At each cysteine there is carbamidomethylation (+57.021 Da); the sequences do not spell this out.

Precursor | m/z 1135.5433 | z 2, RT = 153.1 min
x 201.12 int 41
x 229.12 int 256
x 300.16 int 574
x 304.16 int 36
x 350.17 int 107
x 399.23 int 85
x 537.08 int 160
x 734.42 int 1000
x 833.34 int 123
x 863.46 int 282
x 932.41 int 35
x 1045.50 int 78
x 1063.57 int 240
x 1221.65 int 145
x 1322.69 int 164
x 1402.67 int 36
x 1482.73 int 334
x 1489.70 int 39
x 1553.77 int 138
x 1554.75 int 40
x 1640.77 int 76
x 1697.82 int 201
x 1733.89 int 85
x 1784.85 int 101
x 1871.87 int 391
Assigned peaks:
734.42	y6
300.16	b3
1871.87	y18
1482.73	y13
863.46	y7
229.12	b2
1063.57	y9
1697.82	y16
1322.69	y12
1221.65	y11
1553.77	y14
350.17	internal SYV
1784.85	y17
399.23	b4
1640.77	y15
201.12	a2
Best match: DIAVSSGSACTSASLEPSYVLR
Probability: 45%
Not ruled out: DLAVSSGSACTSASLEPSYVLR - 45%
I/L variants: identical fragment masses.
Observed mass: 2269.072 Da

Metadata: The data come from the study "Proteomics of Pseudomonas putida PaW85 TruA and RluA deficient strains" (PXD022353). The biological source of the sample is Pseudomonas putida KT2440. Sample details: strain: PaW85 (KT2440 isogenic); material: whole cells; genotype: wild type; medium: M9 glucose + casamino acids; time: mid-log phase. Protease for the digest: trypsin. What were the spectra measured on? LTQ Orbitrap XL.